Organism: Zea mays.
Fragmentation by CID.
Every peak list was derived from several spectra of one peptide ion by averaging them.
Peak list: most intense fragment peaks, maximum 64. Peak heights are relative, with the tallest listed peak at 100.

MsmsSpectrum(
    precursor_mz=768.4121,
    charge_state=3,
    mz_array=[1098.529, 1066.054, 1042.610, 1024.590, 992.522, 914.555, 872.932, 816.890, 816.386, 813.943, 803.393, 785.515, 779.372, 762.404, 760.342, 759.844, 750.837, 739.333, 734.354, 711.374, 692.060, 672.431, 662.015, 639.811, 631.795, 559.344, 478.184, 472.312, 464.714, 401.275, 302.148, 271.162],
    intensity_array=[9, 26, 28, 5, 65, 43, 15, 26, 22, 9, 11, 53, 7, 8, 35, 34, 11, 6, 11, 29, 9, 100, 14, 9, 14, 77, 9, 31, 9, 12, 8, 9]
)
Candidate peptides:
1. ATFPM(ox)IHNLGYQELLSALIR	99%
Molecular formula: C105H167N27O29S
Bonds covered: 11 of 19
Labelled peaks:
- 302.148: b3-H2O
- 464.714: b8^2
- 472.312: y4
- 478.184: GYQE internal
- 559.344: y5
- 662.015: y17^3
- 672.431: y6
- 750.837: b13-H2O^2
- 759.844: b13^2
- 760.342: b13^2+i
- 762.404: prec-H2O^3
- 785.515: y7
- 813.943: y14^2
- 816.386: b14^2
- 816.890: b14^2+i
- 872.932: b15^2
- 914.555: y8
- 992.522: y17^2
- 1024.590: y9-H2O
- 1042.610: y9
- 1066.054: y18^2
- 1098.529: b10